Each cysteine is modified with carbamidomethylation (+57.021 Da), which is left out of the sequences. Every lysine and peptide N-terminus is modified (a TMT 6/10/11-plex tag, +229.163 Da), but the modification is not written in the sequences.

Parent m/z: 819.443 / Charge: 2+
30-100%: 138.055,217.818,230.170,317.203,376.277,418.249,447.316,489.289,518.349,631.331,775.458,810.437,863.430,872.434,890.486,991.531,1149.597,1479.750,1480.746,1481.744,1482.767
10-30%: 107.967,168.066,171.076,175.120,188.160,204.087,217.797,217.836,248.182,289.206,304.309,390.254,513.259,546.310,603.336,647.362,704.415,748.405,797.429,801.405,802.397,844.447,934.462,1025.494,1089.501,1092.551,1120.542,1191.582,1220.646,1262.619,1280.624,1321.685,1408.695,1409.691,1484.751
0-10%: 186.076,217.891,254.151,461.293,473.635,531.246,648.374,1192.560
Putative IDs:
1. STAGTTDAGEAAK (confidence 0.99)
Formula: C62[13C]8H118N16[15N]2O26
Matched intensity: 53%
Bond coverage: 11 of 12
Fragment matches:
cleaved tag	230.170
a1	289.206
b1	317.203
y1	376.277
a2	390.254
b2	418.249
y2	447.316
a3	461.293
b3	489.289
y3	518.349
b4	546.310
b5	647.362
y5	704.415
b6	748.405
y6	775.458
p-H2O++	810.437
b7	863.430
y7	890.486
b8	934.462
y8	991.531
b10	1120.542
y10	1149.597
b11	1191.582
y11	1220.646
b12	1262.619
y12	1321.685

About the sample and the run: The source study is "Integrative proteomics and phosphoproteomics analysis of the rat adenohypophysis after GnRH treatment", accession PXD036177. Organism: Rattus norvegicus. Sample details: material: adenohypophysis; multiplexed conditions: negative control and GnRH (gonadorelin) treated. Peptides were produced with trypsin as the protease. Run on Q Exactive HF, fragmented with HCD.